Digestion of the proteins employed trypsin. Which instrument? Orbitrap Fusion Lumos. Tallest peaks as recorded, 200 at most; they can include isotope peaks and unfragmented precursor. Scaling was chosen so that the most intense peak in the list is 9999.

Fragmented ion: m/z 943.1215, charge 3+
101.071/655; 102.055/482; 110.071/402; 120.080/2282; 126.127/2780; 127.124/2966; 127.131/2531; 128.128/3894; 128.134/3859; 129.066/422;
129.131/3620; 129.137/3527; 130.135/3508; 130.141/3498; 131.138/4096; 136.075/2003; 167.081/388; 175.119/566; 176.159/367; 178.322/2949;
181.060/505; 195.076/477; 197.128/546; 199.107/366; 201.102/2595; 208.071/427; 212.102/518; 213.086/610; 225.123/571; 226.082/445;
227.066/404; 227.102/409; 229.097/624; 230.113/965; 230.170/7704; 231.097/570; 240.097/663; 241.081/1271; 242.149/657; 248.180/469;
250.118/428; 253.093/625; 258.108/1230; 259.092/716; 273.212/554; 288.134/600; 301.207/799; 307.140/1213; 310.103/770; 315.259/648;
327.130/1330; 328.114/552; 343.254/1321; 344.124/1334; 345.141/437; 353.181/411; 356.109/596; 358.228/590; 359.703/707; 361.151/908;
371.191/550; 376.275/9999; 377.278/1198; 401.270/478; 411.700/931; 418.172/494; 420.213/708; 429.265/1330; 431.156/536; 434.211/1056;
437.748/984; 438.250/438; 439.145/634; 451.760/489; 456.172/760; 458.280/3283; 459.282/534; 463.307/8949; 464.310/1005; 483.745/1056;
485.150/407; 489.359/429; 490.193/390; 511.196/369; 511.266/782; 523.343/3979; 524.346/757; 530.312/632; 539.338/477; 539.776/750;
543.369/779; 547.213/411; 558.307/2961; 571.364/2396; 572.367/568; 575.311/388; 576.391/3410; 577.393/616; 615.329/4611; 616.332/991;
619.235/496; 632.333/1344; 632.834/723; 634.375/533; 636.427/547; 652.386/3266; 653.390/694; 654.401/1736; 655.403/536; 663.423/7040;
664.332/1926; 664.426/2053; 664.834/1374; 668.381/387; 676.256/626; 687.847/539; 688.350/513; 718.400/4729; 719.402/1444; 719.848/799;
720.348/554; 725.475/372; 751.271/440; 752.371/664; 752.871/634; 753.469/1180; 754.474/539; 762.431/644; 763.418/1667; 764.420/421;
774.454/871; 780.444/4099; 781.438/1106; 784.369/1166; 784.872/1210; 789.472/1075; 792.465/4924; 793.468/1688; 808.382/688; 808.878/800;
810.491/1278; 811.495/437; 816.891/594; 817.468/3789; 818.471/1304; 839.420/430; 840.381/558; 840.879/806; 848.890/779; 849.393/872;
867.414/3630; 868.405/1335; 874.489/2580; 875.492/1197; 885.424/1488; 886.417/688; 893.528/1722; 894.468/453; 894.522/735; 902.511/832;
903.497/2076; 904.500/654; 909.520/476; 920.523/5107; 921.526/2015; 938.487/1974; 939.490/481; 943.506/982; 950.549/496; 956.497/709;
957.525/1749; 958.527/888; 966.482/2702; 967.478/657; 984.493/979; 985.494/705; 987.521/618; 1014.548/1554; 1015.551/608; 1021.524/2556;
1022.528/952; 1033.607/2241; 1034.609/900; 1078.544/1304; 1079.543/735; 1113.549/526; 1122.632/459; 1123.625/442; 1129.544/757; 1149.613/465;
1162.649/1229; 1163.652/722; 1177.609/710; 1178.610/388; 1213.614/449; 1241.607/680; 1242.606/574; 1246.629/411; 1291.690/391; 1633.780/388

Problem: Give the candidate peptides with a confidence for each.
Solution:
1) (tmt)-IDIM(ox)VGM(ox)GYS(ph)QEEIQESLSK(tmt): firm, 99%

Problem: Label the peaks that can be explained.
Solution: 376.275: y1 | 463.307: y2 | 230.170: cleaved tag | 663.423: y4 | 920.523: y6 | 792.465: y5 | 718.400: b4 | 131.138: reporter ion | 128.128: reporter ion | 128.134: reporter ion | 817.468: b5 | 129.131: reporter ion | 129.137: reporter ion | 130.135: reporter ion | 130.141: reporter ion | 576.391: y3 | 458.280: b2 | 127.124: reporter ion | 126.127: reporter ion | 874.489: b6 | 1021.524: b7 | 127.131: reporter ion | 571.364: b3 | 1033.607: y7 | 903.497: y6-NH3 | 664.426: y4 isotope | 921.526: y6 isotope | 136.075: Imm-Y | 957.525: b7-CH4SO | 654.401: b4-CH4SO | 793.468: y5 isotope | 1014.548: b8-CH4SO | 719.402: b4 isotope | 327.130: int(QES-H2O) | 343.254: b1 | 818.471: b5 isotope | 1078.544: b8 | 810.491: b6-CH4SO | 241.081: int(EE-H2O) | 258.108: int(QE) | 1162.649: y8 | 377.278: y1 isotope | 875.492: b6 isotope | 753.469: b5-CH4SO | 789.472: a5 | 464.310: y2 isotope | 230.113: int(QE-CO) | 1022.528: b7 isotope | 361.151: int(VGM(ox)G) | 1034.609: y7 isotope | 958.527: b7-CH4SO isotope | 774.454: y5-H2O | 902.511: y6-H2O | 543.369: a3 | 1079.543: b8 isotope | 1163.652: y8 isotope | 259.092: int(EE) | 1177.609: b9-CH4SO | 1241.607: b9 | 240.097: int(QE-H2O) | 242.149: int(IQ) | 101.071: Imm-Q | 904.500: y6-NH3 isotope | 315.259: a1 | 577.393: y3 isotope | 1015.551: b8-CH4SO isotope | 1242.606: b9 isotope | 231.097: int(EE-CO) | 572.367: b3 isotope | 371.191: int(EIQ) | 754.474: b5-CH4SO isotope | 655.403: b4-CH4SO isotope | 459.282: b2 isotope | 451.760: y6-H2O++ | 102.055: Imm-E | 1213.614: a9 | 345.141: int(QES) | 811.495: b6-CH4SO isotope | 353.181: int(EIQ-H2O) | 1291.690: y9 | 1178.610: b9-CH4SO isotope